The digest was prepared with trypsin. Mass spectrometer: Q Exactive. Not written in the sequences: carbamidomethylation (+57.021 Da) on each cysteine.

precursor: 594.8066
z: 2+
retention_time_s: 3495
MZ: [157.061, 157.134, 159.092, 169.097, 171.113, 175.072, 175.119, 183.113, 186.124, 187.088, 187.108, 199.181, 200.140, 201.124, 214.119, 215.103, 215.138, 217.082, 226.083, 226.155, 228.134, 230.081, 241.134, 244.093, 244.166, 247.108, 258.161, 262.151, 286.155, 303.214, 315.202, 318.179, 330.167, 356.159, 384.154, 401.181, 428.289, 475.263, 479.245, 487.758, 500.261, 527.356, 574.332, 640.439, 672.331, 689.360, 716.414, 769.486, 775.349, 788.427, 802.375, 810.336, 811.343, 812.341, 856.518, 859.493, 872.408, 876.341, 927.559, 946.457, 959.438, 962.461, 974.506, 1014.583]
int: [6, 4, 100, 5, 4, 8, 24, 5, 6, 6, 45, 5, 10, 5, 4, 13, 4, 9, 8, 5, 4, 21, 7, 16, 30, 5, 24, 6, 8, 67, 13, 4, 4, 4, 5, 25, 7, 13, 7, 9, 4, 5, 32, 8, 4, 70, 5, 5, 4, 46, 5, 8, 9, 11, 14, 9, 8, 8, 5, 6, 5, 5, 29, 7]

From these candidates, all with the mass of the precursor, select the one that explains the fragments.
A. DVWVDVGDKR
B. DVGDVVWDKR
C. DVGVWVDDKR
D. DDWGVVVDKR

Option A: DVWVDVGDKR.

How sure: 99%
Fragment matches:
| m/z | ion |
|---|---|
| 159.09 | immonium W |
| 175.12 | y1 |
| 187.11 | a2 |
| 215.10 | b2 |
| 258.16 | internal-VW-CO |
| 286.16 | internal-VW |
| 303.21 | y2 |
| 401.18 | b3 |
| 475.26 | y4 |
| 479.25 | y8-NH3^2+ |
| 487.76 | y8^2+ |
| 574.33 | y5 |
| 672.33 | y6-NH3 |
| 689.36 | y6 |
| 788.43 | y7 |
| 974.51 | y8 |